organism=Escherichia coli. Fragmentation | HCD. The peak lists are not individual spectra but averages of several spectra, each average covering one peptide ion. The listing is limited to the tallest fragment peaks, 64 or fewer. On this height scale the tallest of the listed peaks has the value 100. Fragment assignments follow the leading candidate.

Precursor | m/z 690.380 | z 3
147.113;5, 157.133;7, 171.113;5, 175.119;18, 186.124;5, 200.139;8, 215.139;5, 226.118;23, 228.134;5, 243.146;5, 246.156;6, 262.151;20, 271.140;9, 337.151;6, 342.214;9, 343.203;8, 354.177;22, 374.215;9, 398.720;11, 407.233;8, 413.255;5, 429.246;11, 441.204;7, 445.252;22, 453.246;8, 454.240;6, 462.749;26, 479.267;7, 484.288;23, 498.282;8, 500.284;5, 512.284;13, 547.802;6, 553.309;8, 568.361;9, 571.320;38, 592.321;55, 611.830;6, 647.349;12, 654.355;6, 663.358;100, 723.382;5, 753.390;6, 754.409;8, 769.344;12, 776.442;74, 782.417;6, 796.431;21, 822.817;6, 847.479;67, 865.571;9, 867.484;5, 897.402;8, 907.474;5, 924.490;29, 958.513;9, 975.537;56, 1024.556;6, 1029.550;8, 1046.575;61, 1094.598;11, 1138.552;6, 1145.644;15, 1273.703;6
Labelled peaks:
y6	663.358
y7	776.442
y8	847.479
y10	1046.575
y9	975.537
y5	592.321
b7	571.320
b10	924.490
b10(2+)	462.749
internal PQ	226.118
b6	484.288
y4	445.252
internal PQQ	354.177
b9	796.431
y1	175.119
y11	1145.644
b11(2+)	512.284
b14(2+)	647.349
b9(2+)	398.720
b12	1094.598
internal AQA	271.140
internal KGGV	342.214
y9-17	958.513
y3	374.215
internal AK	200.139
b7-18	553.309
y10-17	1029.550
internal PQQV	453.246
internal SPQQ	441.204
b13(2+)	611.830
b10-17(2+)	454.240
y2	246.156
y12	1273.703
b12(2+)	547.802
internal VA	171.113
internal KGG	243.146
internal KG	186.124
internal QV	228.134
Peptide candidates:
#1 AAKGGVSPQQVAQAIAFAQAR (prob. 99%)
PTMs: none | Monoisotopic mass: 2068.1178 Da | From protein: Argininosuccinate lyase (argH, P11447) | Species: Escherichia coli